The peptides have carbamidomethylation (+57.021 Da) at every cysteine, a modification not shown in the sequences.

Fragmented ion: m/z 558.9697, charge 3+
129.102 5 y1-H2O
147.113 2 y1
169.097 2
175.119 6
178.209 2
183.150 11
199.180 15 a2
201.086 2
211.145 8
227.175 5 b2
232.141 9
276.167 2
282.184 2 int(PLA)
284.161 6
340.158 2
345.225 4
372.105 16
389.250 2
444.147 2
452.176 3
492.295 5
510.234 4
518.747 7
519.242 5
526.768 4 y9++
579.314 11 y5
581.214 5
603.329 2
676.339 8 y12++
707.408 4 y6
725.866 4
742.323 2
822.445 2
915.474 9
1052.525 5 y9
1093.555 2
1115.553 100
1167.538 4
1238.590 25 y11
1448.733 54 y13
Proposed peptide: LLPLADTEDKPFTSK (prob. 0.99)
Theoretical neutral mass: 1673.8876 Da | Precursor error: -0.2 ppm | Bonds covered: 7 of 14 | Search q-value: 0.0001 | Neutral mass: 1673.887 Da

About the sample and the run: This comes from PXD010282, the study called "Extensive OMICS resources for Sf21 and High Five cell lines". The study's record names Spodoptera frugiperda and Trichoplusia ni. Experimental condition: strain: High Five; material: cells; extract: tryptic peptides, high pH reversed-phase prefractionated; method: MaxQuant Andromeda peak list, HCD FTMS. Enzyme used for proteolysis: trypsin. Fragments with a clear isotope pattern were recalculated as singly charged ions.